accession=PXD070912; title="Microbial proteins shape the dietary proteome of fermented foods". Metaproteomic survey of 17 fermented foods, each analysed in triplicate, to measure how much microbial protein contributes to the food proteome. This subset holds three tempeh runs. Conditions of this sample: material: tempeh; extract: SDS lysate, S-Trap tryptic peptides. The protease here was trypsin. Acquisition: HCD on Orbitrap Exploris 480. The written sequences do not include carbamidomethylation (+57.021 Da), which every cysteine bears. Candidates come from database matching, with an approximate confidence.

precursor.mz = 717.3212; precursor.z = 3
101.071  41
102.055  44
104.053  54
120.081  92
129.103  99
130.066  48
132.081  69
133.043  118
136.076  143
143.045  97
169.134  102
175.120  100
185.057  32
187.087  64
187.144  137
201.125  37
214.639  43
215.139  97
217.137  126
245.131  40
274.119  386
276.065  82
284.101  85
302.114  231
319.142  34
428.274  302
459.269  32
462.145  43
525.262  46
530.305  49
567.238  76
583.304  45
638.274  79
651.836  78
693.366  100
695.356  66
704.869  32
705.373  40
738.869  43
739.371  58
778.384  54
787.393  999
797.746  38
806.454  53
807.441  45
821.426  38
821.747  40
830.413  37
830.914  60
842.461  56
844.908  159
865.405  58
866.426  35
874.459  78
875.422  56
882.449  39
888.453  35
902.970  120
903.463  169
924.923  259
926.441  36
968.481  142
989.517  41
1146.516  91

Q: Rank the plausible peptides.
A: DWCDPSSPFTDLWDPRR
How sure: 0.99
Other candidates: none close

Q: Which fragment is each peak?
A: F immonium at 120.08, C(cam) immonium at 133.04, y1 at 175.12, y3²⁺ at 214.64, internal-PF at 245.13, a2 at 274.12, internal-CD at 276.07, b2-H2O at 284.10, b2 at 302.11, y3 at 428.27, b3 at 462.15, y10²⁺ at 651.84, y11²⁺ at 695.36, y12²⁺ at 738.87, y12²⁺ isotope at 739.37, y13-H2O²⁺ at 778.38, y13²⁺ at 787.39, y6 at 842.46, y14²⁺ at 844.91, y15²⁺ at 924.92